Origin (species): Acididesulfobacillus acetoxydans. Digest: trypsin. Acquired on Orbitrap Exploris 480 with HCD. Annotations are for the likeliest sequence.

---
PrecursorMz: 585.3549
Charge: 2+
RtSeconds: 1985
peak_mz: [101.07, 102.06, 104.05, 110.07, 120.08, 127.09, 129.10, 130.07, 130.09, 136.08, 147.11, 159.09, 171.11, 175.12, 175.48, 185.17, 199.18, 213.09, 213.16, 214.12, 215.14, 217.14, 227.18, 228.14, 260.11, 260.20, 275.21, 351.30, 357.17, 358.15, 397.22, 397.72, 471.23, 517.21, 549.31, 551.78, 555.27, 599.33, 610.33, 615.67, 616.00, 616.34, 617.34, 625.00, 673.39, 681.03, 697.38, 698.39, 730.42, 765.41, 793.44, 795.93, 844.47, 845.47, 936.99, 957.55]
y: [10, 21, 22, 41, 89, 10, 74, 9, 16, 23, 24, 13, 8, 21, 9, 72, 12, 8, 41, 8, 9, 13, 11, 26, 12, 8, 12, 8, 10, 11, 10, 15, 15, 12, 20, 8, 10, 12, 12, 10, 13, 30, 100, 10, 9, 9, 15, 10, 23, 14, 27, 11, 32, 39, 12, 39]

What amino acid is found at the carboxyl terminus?
Lysine (K).

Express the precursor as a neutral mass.
The m/z less the proton mass (1.00728), all multiplied by 2, is 1168.695 Da.

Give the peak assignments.
147.11,y1
260.20,y2
617.34,y5
730.42,y6
844.47,y7
957.55,y8
213.16,b2
129.10,y1-18
130.09,y1-17
599.33,y5-18
185.17,a2
358.15,int PME
471.23,int IPME
102.06,immonium E
104.05,immonium M

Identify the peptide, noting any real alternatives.
  VLLNIPMELK [0.99]

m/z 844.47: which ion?
The signal at m/z 844.47 corresponds to y7, namely the last 7 residues (NIPMELK), charge 1+.

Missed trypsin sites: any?
Zero missed sites.

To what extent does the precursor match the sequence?
Against the calculated m/z of 585.3518, the error is +5.4 ppm.